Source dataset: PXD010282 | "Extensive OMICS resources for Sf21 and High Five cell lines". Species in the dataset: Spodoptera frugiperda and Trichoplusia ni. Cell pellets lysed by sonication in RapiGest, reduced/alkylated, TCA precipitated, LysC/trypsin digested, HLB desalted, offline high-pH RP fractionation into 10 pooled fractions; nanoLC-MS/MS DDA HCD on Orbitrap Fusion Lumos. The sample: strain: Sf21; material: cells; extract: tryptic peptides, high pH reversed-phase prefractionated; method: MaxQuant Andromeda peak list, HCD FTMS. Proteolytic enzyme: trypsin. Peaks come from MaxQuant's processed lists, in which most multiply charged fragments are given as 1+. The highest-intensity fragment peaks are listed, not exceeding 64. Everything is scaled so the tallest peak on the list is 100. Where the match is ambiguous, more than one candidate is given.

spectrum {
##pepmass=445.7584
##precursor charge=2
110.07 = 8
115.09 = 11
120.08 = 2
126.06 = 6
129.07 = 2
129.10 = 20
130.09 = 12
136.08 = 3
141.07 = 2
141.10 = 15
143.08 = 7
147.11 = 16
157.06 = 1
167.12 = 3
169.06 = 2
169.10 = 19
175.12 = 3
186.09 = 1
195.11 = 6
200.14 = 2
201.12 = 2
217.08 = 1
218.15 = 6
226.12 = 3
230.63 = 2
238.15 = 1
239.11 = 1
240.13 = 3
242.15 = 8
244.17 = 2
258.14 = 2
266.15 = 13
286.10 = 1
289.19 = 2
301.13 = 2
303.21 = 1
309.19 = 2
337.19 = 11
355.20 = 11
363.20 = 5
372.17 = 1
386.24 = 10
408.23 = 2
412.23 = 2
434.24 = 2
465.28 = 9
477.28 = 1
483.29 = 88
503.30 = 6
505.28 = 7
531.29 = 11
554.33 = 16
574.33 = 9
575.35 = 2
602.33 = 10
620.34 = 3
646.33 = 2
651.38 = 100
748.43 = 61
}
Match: AAPPAPPAAK
Certainty: 0.99
Modified residues: none
Calculated mass: 889.5022 Da
Intensity explained: 85%
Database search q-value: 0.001
Neutral mass: 889.502 Da
Residues the ladder does not order: none
Fragment annotation:
- 115.09: a2
- 129.10: y1-H2O
- 130.09: y1-NH3
- 141.10: int(AP-CO)
- 143.08: b2
- 147.11: y1
- 167.12: int(PP-CO)
- 169.10: int(AP)
- 195.11: int(PP)
- 200.14: y2-H2O
- 201.12: y2-NH3
- 218.15: y2
- 240.13: b3
- 242.15: y5(2+)
- 266.15: int(APP)
- 289.19: y3
- 309.19: a4
- 337.19: b4
- 363.20: int(PPAP)
- 386.24: y4
- 408.23: b5
- 434.24: int(PAPPA)
- 477.28: a6
- 483.29: y5
- 505.28: b6
- 531.29: int(PPAPPA)
- 554.33: y6
- 574.33: a7
- 602.33: b7
- 651.38: y7
- 748.43: y8